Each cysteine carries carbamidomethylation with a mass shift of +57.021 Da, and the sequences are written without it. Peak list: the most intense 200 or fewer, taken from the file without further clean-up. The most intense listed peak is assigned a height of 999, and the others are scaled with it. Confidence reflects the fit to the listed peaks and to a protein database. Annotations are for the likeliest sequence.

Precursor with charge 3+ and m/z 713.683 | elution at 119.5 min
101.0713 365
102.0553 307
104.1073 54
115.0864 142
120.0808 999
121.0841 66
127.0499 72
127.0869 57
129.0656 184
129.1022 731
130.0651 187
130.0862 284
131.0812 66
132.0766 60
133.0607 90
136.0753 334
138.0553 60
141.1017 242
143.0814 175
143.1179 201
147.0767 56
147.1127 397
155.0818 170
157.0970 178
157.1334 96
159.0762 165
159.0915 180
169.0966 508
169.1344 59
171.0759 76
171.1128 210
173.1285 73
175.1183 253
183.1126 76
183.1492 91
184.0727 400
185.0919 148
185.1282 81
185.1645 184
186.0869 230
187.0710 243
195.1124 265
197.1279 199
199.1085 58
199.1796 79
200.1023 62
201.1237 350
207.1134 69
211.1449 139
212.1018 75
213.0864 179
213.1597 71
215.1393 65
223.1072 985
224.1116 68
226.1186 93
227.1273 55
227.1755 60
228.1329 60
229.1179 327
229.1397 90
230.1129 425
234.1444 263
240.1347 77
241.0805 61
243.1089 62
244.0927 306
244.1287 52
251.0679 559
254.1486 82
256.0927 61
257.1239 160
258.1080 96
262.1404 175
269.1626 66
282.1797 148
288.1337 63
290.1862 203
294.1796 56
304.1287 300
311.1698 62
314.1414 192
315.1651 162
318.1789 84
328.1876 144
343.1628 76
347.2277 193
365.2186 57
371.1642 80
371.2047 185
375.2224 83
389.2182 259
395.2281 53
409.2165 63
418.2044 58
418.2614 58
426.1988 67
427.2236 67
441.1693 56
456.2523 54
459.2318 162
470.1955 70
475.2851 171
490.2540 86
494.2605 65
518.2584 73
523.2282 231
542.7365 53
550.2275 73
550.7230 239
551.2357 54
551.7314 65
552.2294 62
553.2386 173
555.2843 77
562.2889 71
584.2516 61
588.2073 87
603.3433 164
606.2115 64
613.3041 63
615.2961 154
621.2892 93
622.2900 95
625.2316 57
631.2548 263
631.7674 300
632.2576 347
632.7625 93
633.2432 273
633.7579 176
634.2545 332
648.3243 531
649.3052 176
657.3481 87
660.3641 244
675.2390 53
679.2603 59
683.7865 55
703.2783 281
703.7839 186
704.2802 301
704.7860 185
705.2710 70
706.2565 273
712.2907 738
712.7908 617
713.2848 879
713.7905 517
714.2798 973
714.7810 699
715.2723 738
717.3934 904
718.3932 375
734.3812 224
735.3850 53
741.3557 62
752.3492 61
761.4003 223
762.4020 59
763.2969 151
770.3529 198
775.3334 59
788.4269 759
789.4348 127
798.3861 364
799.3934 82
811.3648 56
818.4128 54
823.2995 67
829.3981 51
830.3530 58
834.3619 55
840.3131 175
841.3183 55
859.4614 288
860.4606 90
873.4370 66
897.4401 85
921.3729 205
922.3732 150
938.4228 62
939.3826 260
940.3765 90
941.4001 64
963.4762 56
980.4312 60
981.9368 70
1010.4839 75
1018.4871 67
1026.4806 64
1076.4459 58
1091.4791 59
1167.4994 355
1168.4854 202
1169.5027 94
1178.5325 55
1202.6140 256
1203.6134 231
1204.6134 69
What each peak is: 147.11 y1 +K | 234.14 y2 +S | 347.23 y3 +I | 418.26 y4 +A | 475.29 y5 +G | 603.34 y7 +GA | 660.36 y8 +G | 717.39 y9 +G | 788.43 y10 +A | 859.46 y11 +A | 187.07 b2 +EG | 606.21 b6 | 840.31 b8 +SF | 939.38 b9 +V | 1167.50 b11 +ID | 129.10 y1-H2O | 130.09 y1-NH3 | 201.12 y4-NH3^2 | 229.14 y5-H2O^2 | 256.09 b3-H2O | 441.17 b5-H2O | 588.21 b6-H2O | 675.24 b7-H2O | 823.30 b8-NH3 | 921.37 b9-H2O | 102.06 a1 | 159.08 a2 | 186.09 internal-AGG | 200.10 internal-AAG | 243.11 internal-AGGG | 257.12 internal-AAGG | 328.19 internal-VID | 120.08 imm(F) | 121.08 imm(F) 13C | 718.39 y9 13C | 789.43 y10 13C | 841.32 b8 13C | 860.46 y11 13C | 922.37 b9-H2O 13C
Top hit: EGSNAM(+15.99)SFVIDLAAGGGAGAISK (confidence 99%)
Modifications: oxidation on M6
Formula: C90H147N25O33S
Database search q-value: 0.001
Organism: Chlorella vulgaris
Residues the ladder does not order: E1-G2, S3-M6, S7-F8, I10-D11, G17-A18

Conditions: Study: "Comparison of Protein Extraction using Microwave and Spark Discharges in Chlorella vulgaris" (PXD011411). Sample source (organism): Chlorella vulgaris. Experimental condition: material: whole cells; treatment: spark discharge; extract: pellet; time: directly processed. Protein cleavage by trypsin. The instrument in this experiment was Q Exactive; ions were fragmented by HCD.